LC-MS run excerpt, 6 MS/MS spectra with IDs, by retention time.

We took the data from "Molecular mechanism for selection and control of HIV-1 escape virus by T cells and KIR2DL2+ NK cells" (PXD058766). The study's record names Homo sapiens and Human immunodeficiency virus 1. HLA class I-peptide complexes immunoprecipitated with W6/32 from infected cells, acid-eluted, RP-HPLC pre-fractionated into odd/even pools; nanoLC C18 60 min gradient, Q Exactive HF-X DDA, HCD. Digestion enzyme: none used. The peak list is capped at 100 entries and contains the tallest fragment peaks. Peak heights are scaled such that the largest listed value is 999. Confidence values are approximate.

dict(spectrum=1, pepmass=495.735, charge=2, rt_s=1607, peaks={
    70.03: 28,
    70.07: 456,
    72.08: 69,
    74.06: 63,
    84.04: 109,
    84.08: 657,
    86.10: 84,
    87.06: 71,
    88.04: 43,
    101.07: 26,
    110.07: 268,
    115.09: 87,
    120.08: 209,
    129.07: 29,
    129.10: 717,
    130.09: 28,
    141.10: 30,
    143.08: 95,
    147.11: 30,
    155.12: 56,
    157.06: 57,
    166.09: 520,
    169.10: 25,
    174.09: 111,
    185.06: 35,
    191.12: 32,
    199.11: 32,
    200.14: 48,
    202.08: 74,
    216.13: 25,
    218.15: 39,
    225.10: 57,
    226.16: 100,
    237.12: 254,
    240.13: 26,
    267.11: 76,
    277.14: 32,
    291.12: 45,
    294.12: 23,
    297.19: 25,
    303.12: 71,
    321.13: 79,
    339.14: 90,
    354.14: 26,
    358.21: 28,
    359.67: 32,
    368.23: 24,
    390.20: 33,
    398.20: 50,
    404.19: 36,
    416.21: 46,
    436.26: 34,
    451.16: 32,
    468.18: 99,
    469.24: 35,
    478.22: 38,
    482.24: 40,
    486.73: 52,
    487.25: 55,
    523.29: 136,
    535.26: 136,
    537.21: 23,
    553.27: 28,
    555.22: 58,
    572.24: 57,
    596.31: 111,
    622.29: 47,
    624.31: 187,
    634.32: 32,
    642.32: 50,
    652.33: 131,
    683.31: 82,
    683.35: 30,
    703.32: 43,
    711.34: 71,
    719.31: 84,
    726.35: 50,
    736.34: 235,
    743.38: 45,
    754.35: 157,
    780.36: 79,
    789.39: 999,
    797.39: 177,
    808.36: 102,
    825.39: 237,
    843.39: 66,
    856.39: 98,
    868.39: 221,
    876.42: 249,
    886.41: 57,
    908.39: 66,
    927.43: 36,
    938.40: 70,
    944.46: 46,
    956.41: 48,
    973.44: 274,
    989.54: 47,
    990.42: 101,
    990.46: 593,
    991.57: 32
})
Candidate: NSHESKAAF, 99%
Modified residues: none
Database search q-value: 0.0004
From protein: PIH1 domain-containing protein 1 (PIH1D1, Q9NWS0)
Precursor neutral mass: 989.455 Da
Ion assignments:
84.04: immonium E-H2O
84.08: immonium K-NH3
87.06: a1+
110.07: immonium H
120.08: immonium F
166.09: y1+
174.09: a2+
185.06: b2-NH3+
202.08: b2+
237.12: y2+
321.13: b3-H2O+
339.14: b3+
354.14: internal SHE
358.21: internal SKAA
404.19: b8-H2O++
416.21: internal ESKA
436.26: y4+
451.16: b4-NH3+
468.18: b4+
482.24: internal HESK
486.73: precursor-H2O++
523.29: y5+
537.21: b5-H2O+
555.22: b5+
634.32: y6-H2O+
652.33: y6+
683.31: b6+
726.35: a7+
736.34: b7-H2O+
754.35: b7+
789.39: y7+
797.39: a8+
808.36: b8-NH3+
825.39: b8+
876.42: y8+
990.46: precursor+

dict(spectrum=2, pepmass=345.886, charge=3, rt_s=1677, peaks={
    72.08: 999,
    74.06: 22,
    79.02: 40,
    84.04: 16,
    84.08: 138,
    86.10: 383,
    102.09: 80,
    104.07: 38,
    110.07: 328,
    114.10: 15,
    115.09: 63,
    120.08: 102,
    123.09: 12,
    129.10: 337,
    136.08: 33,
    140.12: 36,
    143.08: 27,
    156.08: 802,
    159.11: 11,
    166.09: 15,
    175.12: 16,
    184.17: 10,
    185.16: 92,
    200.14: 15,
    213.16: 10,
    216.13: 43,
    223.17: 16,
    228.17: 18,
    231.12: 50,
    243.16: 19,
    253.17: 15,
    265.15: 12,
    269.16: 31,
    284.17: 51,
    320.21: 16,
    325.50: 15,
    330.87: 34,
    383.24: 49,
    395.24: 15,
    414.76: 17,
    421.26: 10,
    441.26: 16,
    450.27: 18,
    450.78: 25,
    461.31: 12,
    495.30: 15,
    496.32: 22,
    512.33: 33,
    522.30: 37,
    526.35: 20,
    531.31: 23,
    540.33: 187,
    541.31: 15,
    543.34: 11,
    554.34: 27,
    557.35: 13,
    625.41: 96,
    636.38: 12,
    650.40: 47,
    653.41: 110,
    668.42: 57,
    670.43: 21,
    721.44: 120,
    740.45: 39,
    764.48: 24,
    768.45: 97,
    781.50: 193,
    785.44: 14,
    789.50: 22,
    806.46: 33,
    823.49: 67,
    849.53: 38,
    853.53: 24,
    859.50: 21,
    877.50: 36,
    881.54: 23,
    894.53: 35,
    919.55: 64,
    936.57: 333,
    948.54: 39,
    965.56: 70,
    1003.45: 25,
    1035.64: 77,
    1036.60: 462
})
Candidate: VIRGNIVKH, 99%
Modified residues: none
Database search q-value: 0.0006
From protein: Small ribosomal subunit protein bS6m (MRPS6, P82932)
Precursor neutral mass: 1034.636 Da
Ion assignments:
72.08: immonium V
84.08: immonium K-NH3
86.10: immonium L/I
110.07: immonium H
156.08: y1+
185.16: a2+
213.16: b2+
228.17: internal VK
284.17: y2+
383.24: y3+
441.26: internal IRGN
496.32: y4+
512.33: a5+
540.33: b5+
625.41: a6+
636.38: b6-NH3+
653.41: b6+
806.46: y7-NH3+
823.49: y7+
919.55: y8-NH3+
936.57: y8+
1035.64: precursor+

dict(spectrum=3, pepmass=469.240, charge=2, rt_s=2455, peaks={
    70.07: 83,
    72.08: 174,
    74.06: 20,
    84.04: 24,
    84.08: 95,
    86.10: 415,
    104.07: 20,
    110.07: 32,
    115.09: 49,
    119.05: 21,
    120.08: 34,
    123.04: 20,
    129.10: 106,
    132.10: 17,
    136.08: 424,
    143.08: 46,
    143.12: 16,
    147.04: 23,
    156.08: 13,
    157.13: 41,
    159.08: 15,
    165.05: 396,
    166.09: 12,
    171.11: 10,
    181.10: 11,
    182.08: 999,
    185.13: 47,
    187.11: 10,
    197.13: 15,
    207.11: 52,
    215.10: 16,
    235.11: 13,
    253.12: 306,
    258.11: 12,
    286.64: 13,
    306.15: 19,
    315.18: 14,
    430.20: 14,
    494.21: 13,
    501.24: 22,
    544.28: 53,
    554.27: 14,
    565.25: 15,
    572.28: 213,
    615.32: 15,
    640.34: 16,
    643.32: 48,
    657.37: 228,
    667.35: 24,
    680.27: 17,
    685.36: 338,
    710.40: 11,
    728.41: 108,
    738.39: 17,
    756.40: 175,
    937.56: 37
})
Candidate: SARDAALAY, 99%
Modified residues: none
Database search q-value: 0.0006
From protein: Sterol regulatory element-binding protein 2 (SREBF2, Q12772)
Precursor neutral mass: 936.465 Da
Ion assignments:
86.10: immonium L/I
115.09: internal AA-CO
136.08: immonium Y
143.08: internal AA
157.13: internal AL-CO
159.08: b2+
182.08: y1+
185.13: internal AL
253.12: y2+
258.11: internal DAA
286.64: b6++
315.18: b3+
430.20: b4+
501.24: b5+
544.28: a6+
554.27: b6-H2O+
572.28: b6+
657.37: a7+
667.35: b7-H2O+
685.36: b7+
728.41: a8+
738.39: b8-H2O+
756.40: b8+

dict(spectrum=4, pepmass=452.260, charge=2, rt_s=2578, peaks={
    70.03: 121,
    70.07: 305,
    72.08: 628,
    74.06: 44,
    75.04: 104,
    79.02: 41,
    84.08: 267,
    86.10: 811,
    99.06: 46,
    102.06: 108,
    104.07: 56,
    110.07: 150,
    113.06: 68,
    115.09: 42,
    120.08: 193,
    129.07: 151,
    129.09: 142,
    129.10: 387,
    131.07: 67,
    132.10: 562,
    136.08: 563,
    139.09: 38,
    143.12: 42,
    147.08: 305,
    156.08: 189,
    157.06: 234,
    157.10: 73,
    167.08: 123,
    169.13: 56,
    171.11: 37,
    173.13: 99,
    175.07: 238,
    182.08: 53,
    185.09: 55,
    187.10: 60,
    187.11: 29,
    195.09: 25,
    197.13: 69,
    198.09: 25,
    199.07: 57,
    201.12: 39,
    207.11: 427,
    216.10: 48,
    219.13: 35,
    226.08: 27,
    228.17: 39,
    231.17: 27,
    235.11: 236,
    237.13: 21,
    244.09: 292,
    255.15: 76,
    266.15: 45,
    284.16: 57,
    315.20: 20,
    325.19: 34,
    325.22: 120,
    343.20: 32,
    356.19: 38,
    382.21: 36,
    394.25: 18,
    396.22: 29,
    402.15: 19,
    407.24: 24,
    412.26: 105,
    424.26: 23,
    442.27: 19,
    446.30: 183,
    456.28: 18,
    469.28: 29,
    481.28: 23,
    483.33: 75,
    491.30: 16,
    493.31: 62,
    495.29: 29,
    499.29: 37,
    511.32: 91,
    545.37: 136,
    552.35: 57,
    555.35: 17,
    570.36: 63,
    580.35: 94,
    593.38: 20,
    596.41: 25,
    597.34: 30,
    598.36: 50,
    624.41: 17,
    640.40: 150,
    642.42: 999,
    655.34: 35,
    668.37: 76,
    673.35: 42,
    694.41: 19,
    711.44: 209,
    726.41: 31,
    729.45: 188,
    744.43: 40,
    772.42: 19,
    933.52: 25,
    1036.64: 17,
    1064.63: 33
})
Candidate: SSSPVKSVL, 99%
Modified residues: none
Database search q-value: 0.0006
From protein: Structure-specific endonuclease subunit EME1 (EME1, Q96AY2)
Precursor neutral mass: 902.505 Da
Ion assignments:
70.07: immonium P
72.08: immonium V
84.08: immonium K-NH3
86.10: immonium L/I
132.10: y1+
147.08: a2+
157.06: b2-H2O+
157.10: internal SP-CO
167.08: internal SP-H2O
169.13: internal PV-CO
175.07: b2+
185.09: internal SP
187.11: internal SV
197.13: internal PV
228.17: internal VK
231.17: y2+
244.09: b3-H2O+
266.15: internal SPV-H2O
284.16: internal SPV
315.20: internal VKS
325.22: internal PVK
412.26: internal SPVK
446.30: y4+
511.32: internal PVKSV
545.37: y5+
624.41: y6-H2O+
642.42: y6+
655.34: b7-H2O+
673.35: b7+
711.44: y7-H2O+
729.45: y7+
744.43: a8+
772.42: b8+
Likely also present: YAAGALTVH, 2+, precursor 451.74. Ions: y1+ 156.08, b2+ 235.11, y2+ 255.15, y3+ 356.19, y4+ 469.28, y6+ 597.34, y7+ 668.37

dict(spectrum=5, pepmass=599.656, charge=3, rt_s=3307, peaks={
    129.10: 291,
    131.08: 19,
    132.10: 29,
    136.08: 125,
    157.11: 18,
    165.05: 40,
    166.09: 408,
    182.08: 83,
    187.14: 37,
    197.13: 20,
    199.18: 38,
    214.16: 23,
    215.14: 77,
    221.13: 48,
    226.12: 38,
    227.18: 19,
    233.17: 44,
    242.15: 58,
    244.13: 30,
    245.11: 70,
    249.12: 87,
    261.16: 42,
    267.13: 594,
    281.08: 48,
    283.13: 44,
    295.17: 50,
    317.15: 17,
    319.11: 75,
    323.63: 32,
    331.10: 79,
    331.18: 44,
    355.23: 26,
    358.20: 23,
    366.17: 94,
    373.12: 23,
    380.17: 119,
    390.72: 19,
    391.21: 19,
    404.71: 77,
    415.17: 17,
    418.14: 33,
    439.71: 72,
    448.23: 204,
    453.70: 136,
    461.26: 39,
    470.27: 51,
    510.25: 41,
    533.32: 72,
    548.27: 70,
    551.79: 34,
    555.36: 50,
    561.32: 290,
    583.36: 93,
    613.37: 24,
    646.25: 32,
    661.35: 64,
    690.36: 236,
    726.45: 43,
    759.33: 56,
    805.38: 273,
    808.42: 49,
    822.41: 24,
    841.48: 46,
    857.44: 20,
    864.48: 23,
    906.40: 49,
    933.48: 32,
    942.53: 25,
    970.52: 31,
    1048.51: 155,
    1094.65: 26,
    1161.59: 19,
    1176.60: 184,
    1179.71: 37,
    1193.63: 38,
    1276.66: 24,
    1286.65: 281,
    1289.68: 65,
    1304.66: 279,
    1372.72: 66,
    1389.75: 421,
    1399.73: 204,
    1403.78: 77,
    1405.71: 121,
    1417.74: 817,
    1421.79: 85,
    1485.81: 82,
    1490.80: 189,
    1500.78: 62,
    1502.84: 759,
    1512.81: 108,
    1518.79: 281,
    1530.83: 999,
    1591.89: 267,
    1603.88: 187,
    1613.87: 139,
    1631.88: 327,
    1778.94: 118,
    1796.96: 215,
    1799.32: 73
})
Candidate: RSFGIEDKDKQIITF, 99%
Modified residues: none
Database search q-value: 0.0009
From protein: DNA repair protein RAD50 (RAD50, Q92878)
Precursor neutral mass: 1795.946 Da
Ion assignments:
166.09: y1+
187.14: internal IT-CO
197.13: internal IT-H2O
199.18: internal II-CO
214.16: internal QI-CO
215.14: internal IT
227.18: internal II
242.15: internal QI
244.13: internal DK
249.12: y2-H2O+
267.13: y2+
355.23: internal QII
391.21: b3+
448.23: b4+
533.32: a5+
561.32: b5+
690.36: b6+
805.38: b7+
864.48: y7+
933.48: b8+
1048.51: b9+
1176.60: b10+
1276.66: a11+
1286.65: b11-H2O+
1304.66: b11+
1389.75: a12+
1399.73: b12-H2O+
1417.74: b12+
1502.84: a13+
1512.81: b13-H2O+
1530.83: b13+
1603.88: a14+
1613.87: b14-H2O+
1631.88: b14+
1796.96: precursor+

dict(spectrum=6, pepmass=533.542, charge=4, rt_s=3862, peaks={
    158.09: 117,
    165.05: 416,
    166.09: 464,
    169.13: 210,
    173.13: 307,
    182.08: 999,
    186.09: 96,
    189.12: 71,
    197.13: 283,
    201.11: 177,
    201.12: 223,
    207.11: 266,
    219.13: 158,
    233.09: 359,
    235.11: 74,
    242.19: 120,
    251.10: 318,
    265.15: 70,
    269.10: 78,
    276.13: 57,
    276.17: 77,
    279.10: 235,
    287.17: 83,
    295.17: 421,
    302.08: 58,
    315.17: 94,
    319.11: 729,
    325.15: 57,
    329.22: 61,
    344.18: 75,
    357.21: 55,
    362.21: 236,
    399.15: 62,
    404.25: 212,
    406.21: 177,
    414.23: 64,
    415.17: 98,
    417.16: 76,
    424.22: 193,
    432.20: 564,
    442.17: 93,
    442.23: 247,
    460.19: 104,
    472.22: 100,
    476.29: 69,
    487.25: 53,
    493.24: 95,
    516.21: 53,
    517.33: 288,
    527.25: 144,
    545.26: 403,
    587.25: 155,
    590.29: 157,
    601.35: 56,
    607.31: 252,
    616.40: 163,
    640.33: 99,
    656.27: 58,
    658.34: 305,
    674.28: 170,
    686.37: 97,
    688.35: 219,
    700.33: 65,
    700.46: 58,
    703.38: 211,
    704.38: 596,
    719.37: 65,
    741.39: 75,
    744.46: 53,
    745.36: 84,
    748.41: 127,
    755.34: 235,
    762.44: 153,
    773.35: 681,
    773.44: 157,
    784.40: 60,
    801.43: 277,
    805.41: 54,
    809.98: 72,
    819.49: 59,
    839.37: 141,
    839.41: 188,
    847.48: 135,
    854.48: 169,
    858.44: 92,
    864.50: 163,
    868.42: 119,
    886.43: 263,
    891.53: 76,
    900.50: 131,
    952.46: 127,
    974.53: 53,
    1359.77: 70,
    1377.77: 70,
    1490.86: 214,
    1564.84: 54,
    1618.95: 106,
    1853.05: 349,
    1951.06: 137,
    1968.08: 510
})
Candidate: YDSFKLQTKEFQVLKSLG, 99%
Modified residues: none
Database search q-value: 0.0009
From protein: Beta-galactoside alpha-2,6-sialyltransferase 1 (ST6GAL1, P15907)
Precursor neutral mass: 2130.139 Da
Ion assignments:
189.12: y2+
251.10: a2+
279.10: b2+
404.25: y4+
517.33: y5+
616.40: y6+
744.46: y7+
809.98: y14++
891.53: y8+
1359.77: y12-H2O+
1377.77: y12+
1490.86: y13+
1618.95: y14+
1853.05: y16+
1951.06: y17-NH3+
1968.08: y17+